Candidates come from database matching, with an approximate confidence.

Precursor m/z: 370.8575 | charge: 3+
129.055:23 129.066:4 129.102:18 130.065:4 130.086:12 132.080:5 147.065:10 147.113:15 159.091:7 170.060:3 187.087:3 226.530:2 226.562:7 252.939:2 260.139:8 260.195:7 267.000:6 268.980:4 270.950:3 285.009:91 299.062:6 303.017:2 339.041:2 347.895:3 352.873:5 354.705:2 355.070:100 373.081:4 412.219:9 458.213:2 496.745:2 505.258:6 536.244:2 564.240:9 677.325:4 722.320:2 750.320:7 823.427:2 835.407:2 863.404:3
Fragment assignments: 129.10 (y1-H2O); 130.09 (y1-NH3); 147.11 (y1); 159.09 (imm W); 260.14 (a2); 260.20 (y2); 354.71 (y5 2+); 412.22 (y6 2+); 496.75 (y7-NH3 2+); 505.26 (y7 2+); 722.32 (b5); 823.43 (y6)
First choice: TWDRYELK
Confidence: 99%
Elemental formula: C51H75N13O15
Monoisotopic mass: 1109.5506 Da
Error: +0.1 ppm
Order not fixed by the main ion series: R4-Y5

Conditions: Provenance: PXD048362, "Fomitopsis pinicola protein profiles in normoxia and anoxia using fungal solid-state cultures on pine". The biological source of the sample is Fomitopsis pinicola. Protein cleavage by trypsin. Mass spectrometer: Orbitrap Exploris 480.